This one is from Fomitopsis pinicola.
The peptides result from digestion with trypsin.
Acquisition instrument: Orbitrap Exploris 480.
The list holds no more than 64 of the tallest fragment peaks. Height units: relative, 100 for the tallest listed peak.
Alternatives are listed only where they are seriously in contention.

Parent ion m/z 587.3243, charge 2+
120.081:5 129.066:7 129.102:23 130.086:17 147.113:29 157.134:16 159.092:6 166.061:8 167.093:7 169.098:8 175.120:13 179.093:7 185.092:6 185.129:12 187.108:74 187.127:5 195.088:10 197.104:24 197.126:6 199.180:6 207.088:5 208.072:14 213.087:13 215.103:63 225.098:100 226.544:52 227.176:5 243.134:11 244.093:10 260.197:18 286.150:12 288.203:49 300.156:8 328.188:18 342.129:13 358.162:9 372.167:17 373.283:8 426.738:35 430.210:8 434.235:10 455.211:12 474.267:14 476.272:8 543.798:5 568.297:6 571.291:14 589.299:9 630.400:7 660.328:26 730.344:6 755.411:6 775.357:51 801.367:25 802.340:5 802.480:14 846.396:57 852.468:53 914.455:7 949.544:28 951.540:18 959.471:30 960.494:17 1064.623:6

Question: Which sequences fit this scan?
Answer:
* SHFTAWALLK (confidence 99%)

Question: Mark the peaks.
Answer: 147.113: y1 | 260.197: y2 | 373.283: y3 | 630.400: y5 | 802.480: y7 | 949.544: y8 | 543.798: y9^2+ | 225.098: b2 | 372.167: b3 | 730.344: b6 | 801.367: b7 | 914.455: b8 | 129.102: y1-H2O | 130.086: y1-NH3 | 207.088: b2-H2O | 455.211: b4-H2O | 197.104: a2 | 430.210: int. TAWA | 120.081: imm(F) | 159.092: imm(W)
Probably co-isolated: AGDPDELIVPALHGTTR (3+, m/z 587.98): 129.066: b2 | 175.120: y1 | 244.093: b3 | 434.235: y4 | 571.291: y5 | 852.468: y8 | 951.540: y9 | 1064.623: y10